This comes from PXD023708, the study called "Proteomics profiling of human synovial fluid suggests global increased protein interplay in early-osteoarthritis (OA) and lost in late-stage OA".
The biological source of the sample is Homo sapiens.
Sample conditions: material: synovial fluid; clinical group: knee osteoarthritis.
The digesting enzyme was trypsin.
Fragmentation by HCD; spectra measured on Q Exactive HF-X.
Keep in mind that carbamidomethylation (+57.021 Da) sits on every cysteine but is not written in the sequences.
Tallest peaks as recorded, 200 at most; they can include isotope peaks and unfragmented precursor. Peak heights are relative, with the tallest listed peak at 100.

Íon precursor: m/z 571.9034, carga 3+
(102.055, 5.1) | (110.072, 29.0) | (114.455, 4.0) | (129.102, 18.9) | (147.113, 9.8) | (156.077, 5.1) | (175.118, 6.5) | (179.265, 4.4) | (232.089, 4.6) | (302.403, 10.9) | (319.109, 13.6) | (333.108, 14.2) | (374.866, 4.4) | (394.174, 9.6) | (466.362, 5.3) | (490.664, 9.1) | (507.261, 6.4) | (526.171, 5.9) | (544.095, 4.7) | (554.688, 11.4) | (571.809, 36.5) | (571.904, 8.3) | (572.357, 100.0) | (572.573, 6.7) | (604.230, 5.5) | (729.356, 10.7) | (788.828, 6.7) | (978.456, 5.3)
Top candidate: HN(deam)CDHAEDAGVICSK
Posterior probability: 0.95
Mods: deamidation on N2 | Precursor mass error: +0.1 ppm | Bonds covered: 9 of 14 | Protein's organism: Homo sapiens | Measured neutral mass: 1712.688 Da
Fragment annotation: immonium H at 110.072; y1-H2O+ at 129.102; b5++ at 333.108; b10++ at 554.688; y1+ at 147.113; y3+ at 394.174; b8++ at 490.664; parent+++ at 571.904; y14++ at 788.828; y4+ at 507.261; b9++ at 526.171; b11++ at 604.230; y9+ at 978.456; immonium E at 102.055